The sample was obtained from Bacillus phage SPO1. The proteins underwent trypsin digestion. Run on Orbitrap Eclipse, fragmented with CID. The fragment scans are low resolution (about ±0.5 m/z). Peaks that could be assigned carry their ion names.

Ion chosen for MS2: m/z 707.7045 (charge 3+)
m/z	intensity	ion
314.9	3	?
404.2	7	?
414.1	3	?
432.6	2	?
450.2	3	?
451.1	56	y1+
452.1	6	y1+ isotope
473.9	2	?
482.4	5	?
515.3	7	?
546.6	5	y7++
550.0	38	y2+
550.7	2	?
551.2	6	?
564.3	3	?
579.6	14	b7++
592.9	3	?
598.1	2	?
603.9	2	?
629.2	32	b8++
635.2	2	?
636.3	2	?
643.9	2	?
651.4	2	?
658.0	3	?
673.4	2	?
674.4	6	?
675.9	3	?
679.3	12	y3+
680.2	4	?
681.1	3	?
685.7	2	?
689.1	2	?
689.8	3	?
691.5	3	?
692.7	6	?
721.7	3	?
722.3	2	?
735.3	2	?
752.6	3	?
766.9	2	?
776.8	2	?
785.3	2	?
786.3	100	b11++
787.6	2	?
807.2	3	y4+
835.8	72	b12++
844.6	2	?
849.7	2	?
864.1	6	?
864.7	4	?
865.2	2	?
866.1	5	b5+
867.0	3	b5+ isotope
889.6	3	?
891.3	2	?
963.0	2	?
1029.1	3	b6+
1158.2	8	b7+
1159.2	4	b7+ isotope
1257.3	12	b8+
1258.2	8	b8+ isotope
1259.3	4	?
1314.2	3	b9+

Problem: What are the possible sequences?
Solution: [+304.2071]-VEM[+15.9949]DAYEVGQEVK[+304.2071]
Estimated probability: 99%

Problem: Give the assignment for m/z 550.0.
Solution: m/z 550.0, ion y2+, the last 2 residues (VK), charge 1+.

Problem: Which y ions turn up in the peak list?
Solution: y1, y2, y3, y4 and y7.